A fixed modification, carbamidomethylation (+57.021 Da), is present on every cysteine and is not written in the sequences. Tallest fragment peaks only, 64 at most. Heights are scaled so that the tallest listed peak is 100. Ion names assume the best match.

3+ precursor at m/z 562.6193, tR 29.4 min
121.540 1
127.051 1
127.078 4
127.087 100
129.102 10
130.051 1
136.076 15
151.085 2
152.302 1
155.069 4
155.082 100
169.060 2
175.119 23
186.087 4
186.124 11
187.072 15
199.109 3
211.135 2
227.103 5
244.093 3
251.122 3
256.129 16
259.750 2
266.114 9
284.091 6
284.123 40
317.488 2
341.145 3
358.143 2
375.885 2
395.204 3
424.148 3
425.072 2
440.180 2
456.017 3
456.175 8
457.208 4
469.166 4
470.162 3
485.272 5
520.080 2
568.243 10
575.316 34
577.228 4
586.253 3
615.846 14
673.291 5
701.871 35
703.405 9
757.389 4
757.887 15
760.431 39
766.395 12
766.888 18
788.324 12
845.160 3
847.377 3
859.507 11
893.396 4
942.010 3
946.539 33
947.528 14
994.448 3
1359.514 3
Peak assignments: y1 = 175.119, y5 = 575.316, y6 = 703.405, y7 = 760.431, y8 = 859.507, y9 = 946.539, y12^2 = 615.846, y14^2 = 701.871, y15^2 = 766.395, b2 = 155.082, b3 = 284.123, b4 = 341.145, b5 = 456.175, y15-H2O^2 = 757.389, y15-NH3^2 = 757.887, b3-H2O = 266.114, a2 = 127.087, a3 = 256.129, internal EG-H2O = 169.060, internal AN = 186.087, internal GK = 186.124, internal EG = 187.072, internal PE-CO = 199.109, internal PE = 227.103, internal GDA = 244.093
Candidate sequences:
1) GPEGDANVSVGKGTLER | almost certain, 99%
Modifications: none; Chemical formula: C69H116N22O27; Calculated monoisotopic mass: 1684.8380 Da; Precursor mass error: -1.2 ppm; Cleavages seen: 10 of 16; From protein: Sodium- and chloride-dependent glycine transporter 2 (SLC6A5, Q9Y345); Organism: Homo sapiens; Neutral mass: 1684.836 Da; Order not fixed by the main ion series: G1-P2, A6-V8, G13-E16

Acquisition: The sample derives from Homo sapiens. Digest: trypsin. Note that fragmentation was by HCD.